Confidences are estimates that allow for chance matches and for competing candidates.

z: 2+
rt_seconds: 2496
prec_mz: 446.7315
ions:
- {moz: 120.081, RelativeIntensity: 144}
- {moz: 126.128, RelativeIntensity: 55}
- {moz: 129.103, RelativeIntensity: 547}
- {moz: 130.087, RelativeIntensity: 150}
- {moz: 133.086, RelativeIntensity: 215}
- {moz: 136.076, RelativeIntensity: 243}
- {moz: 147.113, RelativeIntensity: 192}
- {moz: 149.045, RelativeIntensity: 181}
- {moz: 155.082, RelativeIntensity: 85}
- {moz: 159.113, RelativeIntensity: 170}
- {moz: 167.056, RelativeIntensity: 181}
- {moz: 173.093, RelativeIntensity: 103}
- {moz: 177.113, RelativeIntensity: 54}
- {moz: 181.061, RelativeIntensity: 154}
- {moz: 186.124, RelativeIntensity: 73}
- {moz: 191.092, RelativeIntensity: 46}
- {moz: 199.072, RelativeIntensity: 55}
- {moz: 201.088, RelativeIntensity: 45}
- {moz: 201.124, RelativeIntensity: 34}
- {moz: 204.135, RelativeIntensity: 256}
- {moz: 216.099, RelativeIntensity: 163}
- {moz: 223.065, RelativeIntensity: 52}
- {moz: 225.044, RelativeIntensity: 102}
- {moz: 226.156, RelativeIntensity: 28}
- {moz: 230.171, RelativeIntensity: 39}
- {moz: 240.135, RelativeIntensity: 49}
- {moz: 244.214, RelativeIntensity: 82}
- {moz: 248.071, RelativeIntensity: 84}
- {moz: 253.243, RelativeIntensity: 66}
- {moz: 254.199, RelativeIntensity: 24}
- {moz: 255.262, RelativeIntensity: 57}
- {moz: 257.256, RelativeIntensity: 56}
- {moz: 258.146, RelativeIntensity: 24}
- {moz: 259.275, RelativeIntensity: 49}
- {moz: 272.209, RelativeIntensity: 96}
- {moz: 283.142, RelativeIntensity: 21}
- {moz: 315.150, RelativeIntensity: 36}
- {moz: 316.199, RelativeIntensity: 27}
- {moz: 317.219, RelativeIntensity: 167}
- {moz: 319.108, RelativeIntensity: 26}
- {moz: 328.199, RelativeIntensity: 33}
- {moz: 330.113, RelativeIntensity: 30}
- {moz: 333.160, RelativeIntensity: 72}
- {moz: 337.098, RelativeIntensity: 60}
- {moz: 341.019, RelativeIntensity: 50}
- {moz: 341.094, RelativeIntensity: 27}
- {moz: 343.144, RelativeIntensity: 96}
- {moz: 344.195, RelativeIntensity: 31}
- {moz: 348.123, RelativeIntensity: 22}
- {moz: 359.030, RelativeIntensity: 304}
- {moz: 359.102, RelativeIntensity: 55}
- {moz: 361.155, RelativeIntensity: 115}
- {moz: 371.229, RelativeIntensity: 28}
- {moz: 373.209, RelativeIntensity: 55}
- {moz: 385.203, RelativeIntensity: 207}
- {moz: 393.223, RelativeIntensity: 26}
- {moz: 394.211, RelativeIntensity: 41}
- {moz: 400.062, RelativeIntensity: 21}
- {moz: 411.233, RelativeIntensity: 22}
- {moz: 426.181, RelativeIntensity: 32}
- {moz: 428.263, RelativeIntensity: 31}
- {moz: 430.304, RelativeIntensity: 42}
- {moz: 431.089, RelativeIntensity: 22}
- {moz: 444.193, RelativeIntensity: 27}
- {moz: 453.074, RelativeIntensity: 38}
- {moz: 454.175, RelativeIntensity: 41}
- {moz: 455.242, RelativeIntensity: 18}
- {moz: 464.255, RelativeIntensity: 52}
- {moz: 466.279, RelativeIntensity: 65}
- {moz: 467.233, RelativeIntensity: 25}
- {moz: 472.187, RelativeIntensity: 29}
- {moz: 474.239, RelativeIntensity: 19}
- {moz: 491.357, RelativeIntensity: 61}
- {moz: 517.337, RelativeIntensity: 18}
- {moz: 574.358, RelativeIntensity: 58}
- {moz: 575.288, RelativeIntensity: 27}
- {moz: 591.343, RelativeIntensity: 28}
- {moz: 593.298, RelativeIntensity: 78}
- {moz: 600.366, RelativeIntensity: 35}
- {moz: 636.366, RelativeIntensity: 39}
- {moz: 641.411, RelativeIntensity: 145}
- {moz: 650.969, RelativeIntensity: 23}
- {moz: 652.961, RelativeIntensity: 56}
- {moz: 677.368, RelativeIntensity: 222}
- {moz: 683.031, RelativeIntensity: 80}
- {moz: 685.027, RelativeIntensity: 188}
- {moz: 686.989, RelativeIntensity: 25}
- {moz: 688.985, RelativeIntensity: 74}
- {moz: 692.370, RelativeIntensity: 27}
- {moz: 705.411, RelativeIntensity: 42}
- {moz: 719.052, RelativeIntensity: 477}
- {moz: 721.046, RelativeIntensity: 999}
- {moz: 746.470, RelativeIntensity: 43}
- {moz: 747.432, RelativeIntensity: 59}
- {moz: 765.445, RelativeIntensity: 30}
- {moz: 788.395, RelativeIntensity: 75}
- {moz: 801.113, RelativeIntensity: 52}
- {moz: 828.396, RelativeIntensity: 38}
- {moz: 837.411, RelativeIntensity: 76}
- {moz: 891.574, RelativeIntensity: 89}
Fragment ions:
147.113,y_1 +K
204.135,y_2 +G
317.219,y_3 +I
430.304,y_4 +L
517.337,y_5 +S
574.358,y_6 +G
677.368,y_7 +C
216.099,b_2 +SQ
319.108,b_3 +C
129.103,y_1-H2O
130.087,y_1-NH3
186.124,y_2-H2O
788.395,y_8-NH3
394.211,y_8-H2O^2
199.072,b_2-NH3
359.102,b_4-NH3
Sequence: SQCGSLIGK (prob. 99%)
Formula: C36H65N11O13S | Precursor mass error: +0.1 ppm | Share of listed intensity explained: 23% | Backbone bonds with an ion: 7 of 8 | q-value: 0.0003 | Order not shown by the fragments: S1-Q2

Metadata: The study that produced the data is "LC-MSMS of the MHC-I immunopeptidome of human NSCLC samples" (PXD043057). The sample comes from Homo sapiens. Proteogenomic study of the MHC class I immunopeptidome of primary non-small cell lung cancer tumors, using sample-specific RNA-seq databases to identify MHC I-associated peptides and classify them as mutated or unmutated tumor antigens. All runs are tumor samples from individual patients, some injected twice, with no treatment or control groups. Conditions of this sample: material: lung tumor tissue; clinical group: non-small cell lung carcinoma; extract: MHC class I immunoprecipitation (W6/32), eluted peptides. No protease was used to prepare these peptides. Instrument: orbitrap.